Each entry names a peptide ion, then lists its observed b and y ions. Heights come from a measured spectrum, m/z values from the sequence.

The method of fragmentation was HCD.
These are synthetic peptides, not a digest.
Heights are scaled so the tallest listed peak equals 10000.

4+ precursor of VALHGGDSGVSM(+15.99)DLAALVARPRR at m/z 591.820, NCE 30
MZ = 171.113 ab = 1000 id = b2
MZ = 175.119 ab = 2200 id = y1
MZ = 397.693 ab = 400 id = b9++
MZ = 421.256 ab = 1100 id = b4
MZ = 434.285 ab = 700 id = y7++
MZ = 447.227 ab = 400 id = b10++
MZ = 462.266 ab = 1200 id = y12+++
MZ = 469.804 ab = 1899 id = y8++
MZ = 490.743 ab = 700 id = b11++
MZ = 491.277 ab = 4900 id = y13+++
MZ = 505.323 ab = 7100 id = y9++
MZ = 543.307 ab = 500 id = y15+++
MZ = 561.865 ab = 3799 id = y10++
MZ = 619.378 ab = 10000 id = y11++
MZ = 621.775 ab = 800 id = b13++
MZ = 648.674 ab = 600 id = y19+++
MZ = 650.326 ab = 1100 id = b7
MZ = 692.896 ab = 3899 id = y12++
MZ = 694.360 ab = 1100 id = y20+++
MZ = 736.412 ab = 9102 id = y13++
MZ = 794.379 ab = 7300 id = b9
MZ = 814.457 ab = 500 id = y15++
MZ = 893.448 ab = 5400 id = b10
MZ = 980.480 ab = 1000 id = b11
MZ = 1242.542 ab = 500 id = b13

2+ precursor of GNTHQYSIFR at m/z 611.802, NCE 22
MZ = 172.072 ab = 1205 id = b2
MZ = 175.119 ab = 2289 id = y1
MZ = 273.119 ab = 723 id = b3
MZ = 322.187 ab = 2048 id = y2
MZ = 410.178 ab = 4939 id = b4
MZ = 475.746 ab = 9155 id = y7++
MZ = 522.303 ab = 3855 id = y4
MZ = 526.270 ab = 9517 id = y8++
MZ = 538.237 ab = 5420 id = b5
MZ = 583.291 ab = 844 id = y9++
MZ = 685.367 ab = 8794 id = y5
MZ = 701.300 ab = 1927 id = b6
MZ = 813.425 ab = 10000 id = y6
MZ = 901.416 ab = 1205 id = b8
MZ = 950.484 ab = 3374 id = y7
MZ = 1048.485 ab = 1566 id = b9
MZ = 1051.532 ab = 844 id = y8

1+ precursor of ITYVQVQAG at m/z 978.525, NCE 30
MZ = 215.139 ab = 2325 id = b2
MZ = 275.135 ab = 3721 id = y3
MZ = 374.203 ab = 1395 id = y4
MZ = 378.202 ab = 10000 id = b3
MZ = 477.271 ab = 9536 id = b4
MZ = 502.262 ab = 2094 id = y5
MZ = 605.329 ab = 9302 id = b5
MZ = 704.398 ab = 6045 id = b6
MZ = 832.456 ab = 1163 id = b7
MZ = 903.493 ab = 1395 id = b8

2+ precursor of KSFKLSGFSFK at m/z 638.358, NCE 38
MZ = 147.113 ab = 10000 id = y1
MZ = 216.134 ab = 2069 id = b2
MZ = 294.181 ab = 6549 id = y2
MZ = 363.203 ab = 3104 id = b3
MZ = 381.213 ab = 5518 id = y3
MZ = 457.261 ab = 690 id = y8++
MZ = 491.298 ab = 2069 id = b4
MZ = 528.282 ab = 2069 id = y4
MZ = 585.303 ab = 4137 id = y5
MZ = 604.382 ab = 690 id = b5
MZ = 672.335 ab = 7929 id = y6
MZ = 785.419 ab = 8620 id = y7
MZ = 895.504 ab = 1034 id = b8
MZ = 913.514 ab = 4482 id = y8
MZ = 982.536 ab = 1379 id = b9
MZ = 1060.583 ab = 2759 id = y9
MZ = 1129.604 ab = 1034 id = b10
MZ = 1147.615 ab = 3104 id = y10

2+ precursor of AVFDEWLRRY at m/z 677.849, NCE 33
MZ = 171.113 ab = 2100 id = b2
MZ = 182.081 ab = 200 id = y1
MZ = 318.181 ab = 300 id = b3
MZ = 338.182 ab = 900 id = y2
MZ = 397.227 ab = 2100 id = y5++
MZ = 433.208 ab = 300 id = b4
MZ = 461.748 ab = 10000 id = y6++
MZ = 494.283 ab = 100 id = y3
MZ = 519.262 ab = 800 id = y7++
MZ = 562.251 ab = 300 id = b5
MZ = 587.312 ab = 1801 id = b9++
MZ = 592.796 ab = 1300 id = y8++
MZ = 607.367 ab = 100 id = y4
MZ = 642.330 ab = 600 id = y9++
MZ = 748.330 ab = 200 id = b6
MZ = 793.447 ab = 300 id = y5
MZ = 922.489 ab = 200 id = y6
MZ = 1017.515 ab = 400 id = b8
MZ = 1037.516 ab = 200 id = y7
MZ = 1184.585 ab = 200 id = y8

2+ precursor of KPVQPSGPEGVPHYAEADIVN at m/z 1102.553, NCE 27
MZ = 226.155 ab = 526 id = b2
MZ = 325.223 ab = 526 id = b3
MZ = 453.282 ab = 1053 id = b4
MZ = 637.367 ab = 263 id = b6
MZ = 655.846 ab = 789 id = b13++
MZ = 694.388 ab = 263 id = b7
MZ = 737.378 ab = 1053 id = b14++
MZ = 772.896 ab = 1053 id = b15++
MZ = 837.418 ab = 2368 id = b16++
MZ = 872.936 ab = 2106 id = b17++
MZ = 920.484 ab = 526 id = b9
MZ = 930.450 ab = 10000 id = b18++
MZ = 940.445 ab = 263 id = y18++
MZ = 986.992 ab = 8945 id = b19++
MZ = 1036.526 ab = 9209 id = b20++
MZ = 1038.505 ab = 526 id = y20++
MZ = 1076.573 ab = 4736 id = b11
MZ = 1128.532 ab = 2632 id = y10
MZ = 1310.685 ab = 789 id = b13
MZ = 1473.749 ab = 526 id = b14
MZ = 1544.786 ab = 263 id = b15
MZ = 1751.823 ab = 526 id = y17

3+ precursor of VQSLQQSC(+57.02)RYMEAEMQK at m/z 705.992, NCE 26
MZ = 147.113 ab = 200 id = y1
MZ = 228.134 ab = 2400 id = b2
MZ = 275.171 ab = 100 id = y2
MZ = 315.166 ab = 400 id = b3
MZ = 406.212 ab = 300 id = y3
MZ = 593.273 ab = 100 id = y9++
MZ = 606.292 ab = 200 id = y5
MZ = 673.289 ab = 600 id = y10++
MZ = 716.805 ab = 800 id = y11++
MZ = 735.334 ab = 200 id = y6
MZ = 780.834 ab = 900 id = y12++
MZ = 844.863 ab = 1400 id = y13++
MZ = 866.375 ab = 200 id = y7
MZ = 901.405 ab = 1200 id = y14++
MZ = 944.921 ab = 10000 id = y15++
MZ = 1008.950 ab = 600 id = y16++

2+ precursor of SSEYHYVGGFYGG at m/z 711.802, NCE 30
MZ = 133.061 ab = 4700 id = y2
MZ = 175.071 ab = 500 id = b2
MZ = 296.124 ab = 7100 id = y3
MZ = 304.114 ab = 400 id = b3
MZ = 443.193 ab = 400 id = y4
MZ = 467.177 ab = 100 id = b4
MZ = 490.709 ab = 200 id = b9++
MZ = 557.235 ab = 300 id = y6
MZ = 564.243 ab = 400 id = b10++
MZ = 604.236 ab = 3401 id = b5
MZ = 656.304 ab = 200 id = y7
MZ = 674.286 ab = 300 id = b12++
MZ = 767.299 ab = 5400 id = b6
MZ = 866.368 ab = 4600 id = b7
MZ = 923.389 ab = 1400 id = b8
MZ = 956.426 ab = 300 id = y9
MZ = 980.411 ab = 5698 id = b9
MZ = 1119.489 ab = 200 id = y10
MZ = 1127.479 ab = 10000 id = b10
MZ = 1290.543 ab = 1000 id = b11

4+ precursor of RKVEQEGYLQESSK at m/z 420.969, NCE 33
MZ = 147.113 ab = 6738 id = y1
MZ = 234.145 ab = 6958 id = y2
MZ = 257.161 ab = 217 id = b4++
MZ = 285.203 ab = 435 id = b2
MZ = 321.177 ab = 10000 id = y3
MZ = 346.185 ab = 217 id = y6++
MZ = 384.272 ab = 1522 id = b3
MZ = 385.711 ab = 870 id = b6++
MZ = 414.222 ab = 7173 id = b7++
MZ = 450.219 ab = 8911 id = y4
MZ = 454.233 ab = 217 id = b11+++
MZ = 456.227 ab = 435 id = y8++
MZ = 495.754 ab = 4565 id = b8++
MZ = 513.314 ab = 3044 id = b4
MZ = 578.278 ab = 4783 id = y5
MZ = 616.325 ab = 870 id = b10++
MZ = 641.373 ab = 1957 id = b5
MZ = 691.362 ab = 652 id = y6
MZ = 770.416 ab = 1305 id = b6
MZ = 827.437 ab = 4348 id = b7
MZ = 990.500 ab = 2610 id = b8

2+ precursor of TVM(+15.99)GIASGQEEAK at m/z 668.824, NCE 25
MZ = 147.113 ab = 300 id = y1
MZ = 201.123 ab = 1500 id = b2
MZ = 218.150 ab = 400 id = y2
MZ = 347.193 ab = 200 id = y3
MZ = 348.159 ab = 2000 id = b3
MZ = 405.180 ab = 1300 id = b4
MZ = 476.235 ab = 400 id = y4
MZ = 518.264 ab = 1500 id = b5
MZ = 568.766 ab = 9600 id = y11++
MZ = 589.301 ab = 600 id = b6
MZ = 604.294 ab = 200 id = y5
MZ = 618.300 ab = 600 id = y12++
MZ = 661.315 ab = 1899 id = y6
MZ = 676.333 ab = 200 id = b7
MZ = 748.347 ab = 3701 id = y7
MZ = 819.384 ab = 10000 id = y8
MZ = 932.468 ab = 1000 id = y9
MZ = 989.490 ab = 5298 id = y10
MZ = 1119.499 ab = 200 id = b11
MZ = 1136.525 ab = 3201 id = y11
MZ = 1190.536 ab = 100 id = b12